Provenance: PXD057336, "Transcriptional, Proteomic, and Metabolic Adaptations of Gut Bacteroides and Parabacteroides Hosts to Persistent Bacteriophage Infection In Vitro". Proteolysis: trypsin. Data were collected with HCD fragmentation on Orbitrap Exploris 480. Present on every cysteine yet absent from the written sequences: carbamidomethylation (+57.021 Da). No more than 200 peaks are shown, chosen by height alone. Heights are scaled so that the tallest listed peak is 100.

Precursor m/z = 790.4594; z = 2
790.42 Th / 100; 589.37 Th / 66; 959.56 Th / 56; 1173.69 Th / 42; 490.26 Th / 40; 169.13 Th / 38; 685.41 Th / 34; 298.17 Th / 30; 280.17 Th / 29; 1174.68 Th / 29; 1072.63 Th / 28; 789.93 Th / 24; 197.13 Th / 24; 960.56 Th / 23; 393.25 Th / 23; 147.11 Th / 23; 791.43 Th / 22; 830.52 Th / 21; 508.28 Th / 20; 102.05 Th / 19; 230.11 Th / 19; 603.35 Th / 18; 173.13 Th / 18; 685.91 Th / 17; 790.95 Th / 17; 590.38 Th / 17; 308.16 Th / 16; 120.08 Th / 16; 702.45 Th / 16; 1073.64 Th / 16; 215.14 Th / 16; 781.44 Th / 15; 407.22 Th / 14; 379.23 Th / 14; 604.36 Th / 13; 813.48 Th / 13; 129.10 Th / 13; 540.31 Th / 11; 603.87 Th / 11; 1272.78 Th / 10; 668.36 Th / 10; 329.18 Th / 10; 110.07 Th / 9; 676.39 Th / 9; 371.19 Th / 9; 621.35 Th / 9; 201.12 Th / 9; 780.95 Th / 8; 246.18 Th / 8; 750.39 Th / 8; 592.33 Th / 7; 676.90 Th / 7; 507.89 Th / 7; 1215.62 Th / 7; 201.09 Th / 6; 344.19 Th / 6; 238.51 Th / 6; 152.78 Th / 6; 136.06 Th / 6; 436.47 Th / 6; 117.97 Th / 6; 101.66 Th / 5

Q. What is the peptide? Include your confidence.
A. [Gln->pyro-Glu]-QVPVTLEQIPVFVK
Conf.: firm

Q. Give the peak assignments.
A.
102.05,imm(E)
120.08,imm(F)
129.10,y1-H2O
147.11,y1
169.13,int. VP-CO
173.13,int. VT-CO
197.13,int. VP
201.12,int. VT
215.14,int. TL
246.18,y2
280.17,a3
308.16,b3
371.19,int. LEQ
379.23,a4
393.25,y3
407.22,b4
490.26,b5-H2O
508.28,b5
589.37,y5
590.38,y5 iso1
603.35,b6-H2O
621.35,b6
668.36,int. PVTLEQ
676.90,y12-NH3++
685.41,y12++
685.91,y12++ iso1
702.45,y6
750.39,b7
781.44,parent-H2O++
813.48,y7-NH3
830.52,y7
959.56,y8
960.56,y8 iso1
1072.63,y9
1073.64,y9 iso1
1173.69,y10

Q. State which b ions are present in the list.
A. b3, b4, b5, b6 and b7.

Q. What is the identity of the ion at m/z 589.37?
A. The identity of the m/z 589.37 peak is y5: the last 5 residues (PVFVK), charge 1+.

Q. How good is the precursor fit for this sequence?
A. The calculated value is m/z 790.4583, and the resulting error is +1.3 ppm.